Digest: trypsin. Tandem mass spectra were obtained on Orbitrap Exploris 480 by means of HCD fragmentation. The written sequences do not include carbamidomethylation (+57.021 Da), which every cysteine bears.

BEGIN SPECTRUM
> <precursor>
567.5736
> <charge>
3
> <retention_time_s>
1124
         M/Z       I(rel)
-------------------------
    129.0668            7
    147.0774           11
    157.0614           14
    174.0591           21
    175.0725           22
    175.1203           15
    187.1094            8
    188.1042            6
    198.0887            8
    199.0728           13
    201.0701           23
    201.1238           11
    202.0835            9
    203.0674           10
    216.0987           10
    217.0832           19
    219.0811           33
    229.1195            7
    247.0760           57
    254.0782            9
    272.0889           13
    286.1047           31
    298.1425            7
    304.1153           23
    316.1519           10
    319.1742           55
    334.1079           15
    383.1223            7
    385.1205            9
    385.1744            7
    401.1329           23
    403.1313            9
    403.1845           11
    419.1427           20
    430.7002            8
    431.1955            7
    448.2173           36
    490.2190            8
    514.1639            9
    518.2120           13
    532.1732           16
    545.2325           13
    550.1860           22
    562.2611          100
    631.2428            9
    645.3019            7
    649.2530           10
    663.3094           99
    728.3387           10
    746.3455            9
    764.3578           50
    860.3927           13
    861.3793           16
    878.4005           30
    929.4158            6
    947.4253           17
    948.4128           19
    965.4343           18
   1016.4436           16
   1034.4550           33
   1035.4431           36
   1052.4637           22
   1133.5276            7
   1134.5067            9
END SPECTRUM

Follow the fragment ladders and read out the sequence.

The precursor m/z of 567.5736 at charge 3+ translates to a neutral mass of 1699.699 Da.

y fragments, read from the C-terminus, starting with one water and one proton (19.018):
y1 175.1203: +156.1025 = R
y3 319.1742: +144.0539 = possibly G + S
y4 448.2173: +129.0431 = E
y5 562.2611: +114.0438 = N
y6 663.3094: +101.0483 = T
y7 764.3578: +101.0484 = T
y8 878.4005: +114.0427 = N
y9 965.4343: +87.0338 = S
y10 1052.4637: +87.0294 = S
The gap from the last y ion to the whole peptide (MH+) is 648.24, which corresponds to a gap that this step does not resolve

b series, N-terminal end first, starting from the mass of a proton (1.007):
b2 247.0760: +246.0687 = possibly D + M
b3 334.1079: +87.0319 = S
b5 550.1860: +216.0781 = possibly D + T, or E + S
b6 649.2530: +99.0670 = V

So far the sequence reads [246.0687 Da]S[216.0781 Da]VSSNTTNE[144.0539 Da]R, with masses in place of the unread parts.

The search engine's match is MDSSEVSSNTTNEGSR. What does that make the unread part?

246.0687 = MD (calculated 246.067)
216.0781 = SE (calculated 216.075)
144.0539 = GS (calculated 144.053)
Its calculated mass is 1699.696 Da, and the precursor gives 1699.699.

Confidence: 99%
Marked peaks: [(562.2611, "y5+"), (663.3094, "y6+"), (247.0760, "b2+"), (319.1742, "y3+"), (764.3578, "y7+"), (448.2173, "y4+"), (1035.4431, "y10-NH3+"), (1034.4550, "y10-H2O+"), (219.0811, "a2+"), (286.1047, "internal SSE-H2O"), (878.4005, "y8+"), (304.1153, "internal SSE"), (550.1860, "b5+"), (175.0725, "internal SS"), (1052.4637, "y10+"), (419.1427, "internal DSSE"), (948.4128, "y9-NH3+"), (217.0832, "internal SE"), (965.4343, "y9+"), (947.4253, "y9-H2O+"), (861.3793, "y8-NH3+"), (532.1732, "b5-H2O+"), (175.1203, "y1+"), (334.1079, "b3+"), (157.0614, "internal SS-H2O"), (860.3927, "y8-H2O+"), (199.0728, "internal SE-H2O"), (545.2325, "y5-NH3+"), (201.1238, "internal EV-CO"), (147.0774, "internal SS-CO"), (403.1845, "internal SSEV"), (649.2530, "b6+"), (216.0987, "y4-NH3++"), (316.1519, "internal SEV"), (203.0674, "internal DS"), (631.2428, "b6-H2O+"), (403.1313, "b4-H2O+"), (1134.5067, "y11-NH3+"), (202.0835, "internal SN"), (746.3455, "y7-H2O+"), (430.7002, "y8-H2O++"), (187.1094, "internal VS"), (298.1425, "internal SEV-H2O"), (431.1955, "y4-NH3+"), (645.3019, "y6-H2O+"), (1133.5276, "y11-H2O+"), (229.1195, "internal EV")]